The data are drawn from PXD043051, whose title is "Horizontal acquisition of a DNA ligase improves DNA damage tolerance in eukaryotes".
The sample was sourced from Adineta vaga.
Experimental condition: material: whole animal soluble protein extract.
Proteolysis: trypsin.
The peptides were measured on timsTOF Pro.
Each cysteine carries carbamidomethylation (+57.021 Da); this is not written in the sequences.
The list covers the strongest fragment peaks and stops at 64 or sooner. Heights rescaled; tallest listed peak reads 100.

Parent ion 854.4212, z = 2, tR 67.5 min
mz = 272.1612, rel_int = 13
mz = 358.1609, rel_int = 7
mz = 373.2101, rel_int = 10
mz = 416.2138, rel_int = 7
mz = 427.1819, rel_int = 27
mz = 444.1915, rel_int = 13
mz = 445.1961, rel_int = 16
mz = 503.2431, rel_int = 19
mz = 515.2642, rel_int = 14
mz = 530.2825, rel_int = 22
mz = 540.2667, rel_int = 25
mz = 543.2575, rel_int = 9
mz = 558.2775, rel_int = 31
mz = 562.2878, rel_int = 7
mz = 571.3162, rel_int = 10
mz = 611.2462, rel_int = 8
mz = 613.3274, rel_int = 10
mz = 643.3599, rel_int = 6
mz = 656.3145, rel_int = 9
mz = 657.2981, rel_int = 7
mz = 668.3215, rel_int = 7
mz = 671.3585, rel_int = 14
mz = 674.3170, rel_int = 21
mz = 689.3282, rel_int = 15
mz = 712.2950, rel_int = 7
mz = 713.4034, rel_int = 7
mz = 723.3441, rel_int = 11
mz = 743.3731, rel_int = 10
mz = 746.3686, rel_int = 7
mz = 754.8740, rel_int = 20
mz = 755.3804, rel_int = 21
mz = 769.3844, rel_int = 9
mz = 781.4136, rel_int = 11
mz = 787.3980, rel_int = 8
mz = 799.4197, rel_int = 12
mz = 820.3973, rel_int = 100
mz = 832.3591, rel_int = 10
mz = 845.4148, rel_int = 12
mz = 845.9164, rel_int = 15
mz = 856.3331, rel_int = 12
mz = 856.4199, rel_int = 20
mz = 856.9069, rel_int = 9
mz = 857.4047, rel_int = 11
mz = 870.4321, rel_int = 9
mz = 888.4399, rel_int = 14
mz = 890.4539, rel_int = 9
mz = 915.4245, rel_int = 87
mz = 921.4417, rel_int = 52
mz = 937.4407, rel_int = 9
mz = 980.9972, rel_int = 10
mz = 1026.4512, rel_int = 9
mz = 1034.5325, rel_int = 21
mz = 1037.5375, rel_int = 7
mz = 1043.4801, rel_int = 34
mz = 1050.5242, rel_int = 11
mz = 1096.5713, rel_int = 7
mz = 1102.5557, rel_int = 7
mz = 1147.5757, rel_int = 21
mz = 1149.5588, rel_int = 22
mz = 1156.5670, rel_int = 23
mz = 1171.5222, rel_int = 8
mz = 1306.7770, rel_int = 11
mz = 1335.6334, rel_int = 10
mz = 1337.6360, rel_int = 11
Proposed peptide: TGLTWDLTPYEQQR
Conf.: 99%
Mods: none
Precursor error: +0.8 ppm
Explained intensity: 34%
Backbone bonds with an ion: 7 of 13
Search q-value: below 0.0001
Order not fixed by the main ion series: T1-L3, Y10-R14
Marked peaks:
mz = 272.1612, rel_int = 13, ann = b(3)
mz = 358.1609, rel_int = 7, ann = n/a
mz = 373.2101, rel_int = 10, ann = b(4)
mz = 416.2138, rel_int = 7, ann = n/a
mz = 427.1819, rel_int = 27, ann = n/a
mz = 444.1915, rel_int = 13, ann = n/a
mz = 445.1961, rel_int = 16, ann = n/a
mz = 503.2431, rel_int = 19, ann = n/a
mz = 515.2642, rel_int = 14, ann = n/a
mz = 530.2825, rel_int = 22, ann = n/a
mz = 540.2667, rel_int = 25, ann = n/a
mz = 543.2575, rel_int = 9, ann = y(4)-NH3
mz = 558.2775, rel_int = 31, ann = n/a
mz = 562.2878, rel_int = 7, ann = n/a
mz = 571.3162, rel_int = 10, ann = n/a
mz = 611.2462, rel_int = 8, ann = n/a
mz = 613.3274, rel_int = 10, ann = n/a
mz = 643.3599, rel_int = 6, ann = n/a
mz = 656.3145, rel_int = 9, ann = b(6)-H2O
mz = 657.2981, rel_int = 7, ann = n/a
mz = 668.3215, rel_int = 7, ann = y(10)^2
mz = 671.3585, rel_int = 14, ann = n/a
mz = 674.3170, rel_int = 21, ann = b(6)
mz = 689.3282, rel_int = 15, ann = n/a
mz = 712.2950, rel_int = 7, ann = n/a
mz = 713.4034, rel_int = 7, ann = n/a
mz = 723.3441, rel_int = 11, ann = y(5)
mz = 743.3731, rel_int = 10, ann = n/a
mz = 746.3686, rel_int = 7, ann = n/a
mz = 754.8740, rel_int = 20, ann = n/a
mz = 755.3804, rel_int = 21, ann = n/a
mz = 769.3844, rel_int = 9, ann = b(7)-H2O
mz = 781.4136, rel_int = 11, ann = n/a
mz = 787.3980, rel_int = 8, ann = b(7)
mz = 799.4197, rel_int = 12, ann = n/a
mz = 820.3973, rel_int = 100, ann = y(6)
mz = 832.3591, rel_int = 10, ann = n/a
mz = 845.4148, rel_int = 12, ann = prec-H2O^2
mz = 845.9164, rel_int = 15, ann = prec-NH3^2
mz = 856.3331, rel_int = 12, ann = n/a
mz = 856.4199, rel_int = 20, ann = n/a
mz = 856.9069, rel_int = 9, ann = n/a
mz = 857.4047, rel_int = 11, ann = n/a
mz = 870.4321, rel_int = 9, ann = b(8)-H2O
mz = 888.4399, rel_int = 14, ann = b(8)
mz = 890.4539, rel_int = 9, ann = n/a
mz = 915.4245, rel_int = 87, ann = n/a
mz = 921.4417, rel_int = 52, ann = y(7)
mz = 937.4407, rel_int = 9, ann = n/a
mz = 980.9972, rel_int = 10, ann = n/a
mz = 1026.4512, rel_int = 9, ann = n/a
mz = 1034.5325, rel_int = 21, ann = y(8)
mz = 1037.5375, rel_int = 7, ann = n/a
mz = 1043.4801, rel_int = 34, ann = n/a
mz = 1050.5242, rel_int = 11, ann = n/a
mz = 1096.5713, rel_int = 7, ann = n/a
mz = 1102.5557, rel_int = 7, ann = n/a
mz = 1147.5757, rel_int = 21, ann = n/a
mz = 1149.5588, rel_int = 22, ann = y(9)
mz = 1156.5670, rel_int = 23, ann = n/a
mz = 1171.5222, rel_int = 8, ann = n/a
mz = 1306.7770, rel_int = 11, ann = n/a
mz = 1335.6334, rel_int = 10, ann = y(10)
mz = 1337.6360, rel_int = 11, ann = n/a